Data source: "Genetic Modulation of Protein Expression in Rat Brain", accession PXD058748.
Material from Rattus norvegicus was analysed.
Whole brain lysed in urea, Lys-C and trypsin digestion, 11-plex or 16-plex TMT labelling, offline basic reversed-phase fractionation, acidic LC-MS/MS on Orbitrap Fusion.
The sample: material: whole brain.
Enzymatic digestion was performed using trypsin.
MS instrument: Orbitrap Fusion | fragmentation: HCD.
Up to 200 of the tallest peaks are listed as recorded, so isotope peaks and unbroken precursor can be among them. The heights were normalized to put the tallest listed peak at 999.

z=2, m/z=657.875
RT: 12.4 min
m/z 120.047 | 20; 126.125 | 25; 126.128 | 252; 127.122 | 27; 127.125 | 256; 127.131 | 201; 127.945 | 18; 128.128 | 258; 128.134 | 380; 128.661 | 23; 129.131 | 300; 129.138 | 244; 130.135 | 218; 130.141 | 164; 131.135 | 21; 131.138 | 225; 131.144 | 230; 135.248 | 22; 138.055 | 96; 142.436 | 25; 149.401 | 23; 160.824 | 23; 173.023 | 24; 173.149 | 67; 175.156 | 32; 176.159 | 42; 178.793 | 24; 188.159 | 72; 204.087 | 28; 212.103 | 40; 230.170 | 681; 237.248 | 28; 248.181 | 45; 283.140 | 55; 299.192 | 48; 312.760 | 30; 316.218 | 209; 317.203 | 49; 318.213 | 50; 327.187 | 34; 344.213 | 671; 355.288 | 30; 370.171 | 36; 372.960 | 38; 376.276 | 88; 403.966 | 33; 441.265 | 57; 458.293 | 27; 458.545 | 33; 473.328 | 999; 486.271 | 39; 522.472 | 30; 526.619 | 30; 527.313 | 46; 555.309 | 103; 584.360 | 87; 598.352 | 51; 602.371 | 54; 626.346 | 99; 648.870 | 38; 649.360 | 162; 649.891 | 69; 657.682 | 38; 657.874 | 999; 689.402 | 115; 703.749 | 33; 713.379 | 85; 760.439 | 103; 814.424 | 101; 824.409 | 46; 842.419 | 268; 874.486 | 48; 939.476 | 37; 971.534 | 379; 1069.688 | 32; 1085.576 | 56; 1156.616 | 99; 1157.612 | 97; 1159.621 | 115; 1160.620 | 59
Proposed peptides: {"(+229.16)-NPNASEPK(+229.16)": 0.99}
Explained intensity: 84% | Order not fixed by the main ion series: none
Annotation: tag reporter = 126.13; tag reporter = 126.13; tag reporter = 127.12; tag reporter = 127.13; tag reporter = 127.13; tag reporter = 128.13; tag reporter = 128.13; tag reporter = 129.13; tag reporter = 129.14; tag reporter = 130.14; tag reporter = 130.14; tag reporter = 131.14; tag reporter = 131.14; tag reporter = 131.14; PN internal = 212.10; tag ion = 230.17; PNA internal = 283.14; a1 = 316.22; b1 = 344.21; PNAS internal = 370.17; y1 = 376.28; b2 = 441.27; y2 = 473.33; y7^2 = 486.27; a3 = 527.31; b3 = 555.31; y3-18 = 584.36; a4 = 598.35; y3 = 602.37; b4 = 626.35; prec-18^2 = 648.87; prec-17^2 = 649.36; prec^2 = 657.87; y4 = 689.40; b5 = 713.38; y5 = 760.44; a6 = 814.42; b6-18 = 824.41; b6 = 842.42; y6 = 874.49; b7 = 939.48; y7 = 971.53